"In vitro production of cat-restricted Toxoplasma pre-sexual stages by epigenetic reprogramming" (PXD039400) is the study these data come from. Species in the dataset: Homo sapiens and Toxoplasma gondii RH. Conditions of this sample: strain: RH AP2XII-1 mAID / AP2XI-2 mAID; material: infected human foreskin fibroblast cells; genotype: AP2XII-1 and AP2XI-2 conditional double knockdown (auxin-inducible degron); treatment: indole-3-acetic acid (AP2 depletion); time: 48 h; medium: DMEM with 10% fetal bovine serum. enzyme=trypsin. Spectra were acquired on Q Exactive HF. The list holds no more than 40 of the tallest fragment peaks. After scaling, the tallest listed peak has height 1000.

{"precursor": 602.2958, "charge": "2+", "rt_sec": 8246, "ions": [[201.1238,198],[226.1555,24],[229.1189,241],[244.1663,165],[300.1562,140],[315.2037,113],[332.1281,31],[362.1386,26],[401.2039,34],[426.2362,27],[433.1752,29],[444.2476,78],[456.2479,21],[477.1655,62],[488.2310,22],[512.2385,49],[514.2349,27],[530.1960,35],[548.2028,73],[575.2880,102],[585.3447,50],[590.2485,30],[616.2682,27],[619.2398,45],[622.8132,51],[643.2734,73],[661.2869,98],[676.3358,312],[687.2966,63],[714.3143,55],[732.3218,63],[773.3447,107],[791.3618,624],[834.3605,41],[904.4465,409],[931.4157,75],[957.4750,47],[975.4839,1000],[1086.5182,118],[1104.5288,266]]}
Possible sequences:
#1 VEALDTMEAPK (90%)
Mods: none
Theoretical neutral mass: 1202.5853 Da
Precursor mass error: -6.8 ppm
Explained intensity: 82%
Backbone bonds with an ion: 9 of 10
Specificity: one end was not made by the enzyme
Stretches of unproven order: P10-K11
Annotation:
mz,ion
201.1238,a2
226.1555,y2-18
229.1189,b2
244.1663,y2
300.1562,b3
315.2037,y3
332.1281,internal MEA
362.1386,internal TME
401.2039,internal ALDT
426.2362,y4-18
433.1752,internal TMEA
444.2476,y4
477.1655,internal DTME
575.2880,y5
676.3358,y6
773.3447,y7-18
791.3618,y7
904.4465,y8
957.4750,y9-18
975.4839,y9
1086.5182,y10-18
1104.5288,y10